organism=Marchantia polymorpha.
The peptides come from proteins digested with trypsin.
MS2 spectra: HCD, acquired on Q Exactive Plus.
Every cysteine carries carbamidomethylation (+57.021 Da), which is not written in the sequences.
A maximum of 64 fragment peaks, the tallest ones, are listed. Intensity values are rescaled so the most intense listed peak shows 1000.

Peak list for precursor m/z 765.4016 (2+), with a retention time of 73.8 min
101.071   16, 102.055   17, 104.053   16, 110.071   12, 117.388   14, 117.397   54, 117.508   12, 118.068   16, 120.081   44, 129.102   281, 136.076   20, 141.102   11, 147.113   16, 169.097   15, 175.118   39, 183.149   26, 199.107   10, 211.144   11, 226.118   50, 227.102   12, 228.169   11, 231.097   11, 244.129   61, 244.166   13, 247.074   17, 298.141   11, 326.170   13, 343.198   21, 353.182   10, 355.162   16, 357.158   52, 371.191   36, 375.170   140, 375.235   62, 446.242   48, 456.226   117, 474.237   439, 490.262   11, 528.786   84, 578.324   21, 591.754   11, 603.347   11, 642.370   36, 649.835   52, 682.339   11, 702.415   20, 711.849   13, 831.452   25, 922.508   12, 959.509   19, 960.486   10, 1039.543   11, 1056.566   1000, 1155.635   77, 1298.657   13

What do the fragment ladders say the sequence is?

The precursor ion (m/z 765.4016, charge 2+) has a neutral mass of 1528.789 Da.

y-ion ladder, read starting at the C-terminus, from H2O plus a proton (19.018):
y1 175.118: +156.100 = R
y3 375.235: +200.117 = a gap that may be L/I + S, or T + V (this step gives no order)
y4 490.262: +115.027 = D
y5 603.347: +113.085 = L/I
y6 702.415: +99.068 = V
y7 831.452: +129.037 = E
y8 959.509: +128.057 = Q
y9 1056.566: +97.057 = P
y10 1155.635: +99.069 = V
Final y -> MH+: 374.16 = unidentified residues

b ions, from the N-terminus, starting at a proton (1.007):
b2 247.074: +246.067 = a gap that may be D + M (this step gives no order)
b3 375.170: +128.096 = K
b4 474.237: +99.067 = V

These singly charged ions give only part of the sequence: [gap 246.067]KVPQEVLD[gap 200.117]R. L = Leu or Ile.

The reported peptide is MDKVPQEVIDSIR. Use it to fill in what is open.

MD accounts for the 246.067 gap (calc. 246.067).
SI accounts for the 200.117 gap (calc. 200.116).
Calculated mass 1528.792 Da; observed 1528.789 Da.

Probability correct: 99%
Fragment assignments:
  175.118 y1 +R
  375.235 y3 +SI
  490.262 y4 +D
  603.347 y5 +I
  702.415 y6 +V
  831.452 y7 +E
  959.509 y8 +Q
  1056.566 y9 +P
  528.786 y9^2
  1155.635 y10 +V
  578.324 y10^2
  642.370 y11^2 +K
  247.074 b2 +MD
  375.170 b3 +K
  474.237 b4 +V
  343.198 y6-17^2
  1039.543 y9-17
  357.158 b3-18
  456.226 b4-18
  446.242 a4
  226.118 internal-PQ
  228.169 internal-KV
  244.129 internal-DK
  355.162 internal-PQE
  682.339 internal-PQEVID
  101.071 Imm-Q
  102.055 Imm-E
  104.053 Imm-M